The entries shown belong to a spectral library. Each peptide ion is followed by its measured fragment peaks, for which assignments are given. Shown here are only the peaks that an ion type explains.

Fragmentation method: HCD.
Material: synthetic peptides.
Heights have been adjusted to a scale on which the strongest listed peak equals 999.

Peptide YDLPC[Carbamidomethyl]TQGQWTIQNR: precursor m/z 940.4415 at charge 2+
[175.119] 16 "y1+"
[230.095] 15 "int(PC[Carbamidomethyl]-CO)"
[258.090] 37 "int(PC[Carbamidomethyl])"
[279.097] 48 "b2+"
[289.162] 42 "y2+"
[392.181] 21 "b3+"
[417.221] 90 "y3+"
[487.196] 33 "int(PC[Carbamidomethyl]TQ)"
[530.304] 46 "y4+"
[631.351] 68 "y5+"
[672.275] 15 "int(PC[Carbamidomethyl]TQGQ)"
[735.848] 63 "y12-H2O++"
[736.344] 78 "y12-NH3++"
[744.854] 999 "y12++"
[801.396] 182 "y13++"
[817.433] 86 "y6+"
[878.368] 19 "b7+"
[931.433] 31 "precursor-H2O++"
[945.484] 21 "y7+"
[1002.512] 135 "y8+"
[1130.567] 52 "y9+"
[1231.626] 68 "y10+"
[1249.528] 19 "b10+"
[1391.649] 37 "y11+"
[1488.703] 130 "y12+"
Certainty: 0.99